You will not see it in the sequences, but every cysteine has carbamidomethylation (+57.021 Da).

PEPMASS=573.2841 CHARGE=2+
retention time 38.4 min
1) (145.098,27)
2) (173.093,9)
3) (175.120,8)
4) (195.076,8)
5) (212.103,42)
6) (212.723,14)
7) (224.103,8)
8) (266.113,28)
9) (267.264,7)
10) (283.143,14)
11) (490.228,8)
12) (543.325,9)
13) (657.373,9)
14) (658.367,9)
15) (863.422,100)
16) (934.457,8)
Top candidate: NPAPYIGEER
ID confidence: 90%
Mods: none
Intensity explained: 70%
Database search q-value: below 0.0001
Neutral mass: 1144.554 Da
Marked peaks:
175.120: y1
195.076: b2-NH3
212.103: b2
266.113: b3-NH3
283.143: b3
490.228: y4
863.422: y7
934.457: y8

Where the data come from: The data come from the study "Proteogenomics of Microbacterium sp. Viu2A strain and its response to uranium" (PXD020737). The material is from Microbacterium sp. Sample details: strain: Viu2A. The digesting enzyme was trypsin. These spectra were measured on Q Exactive HF.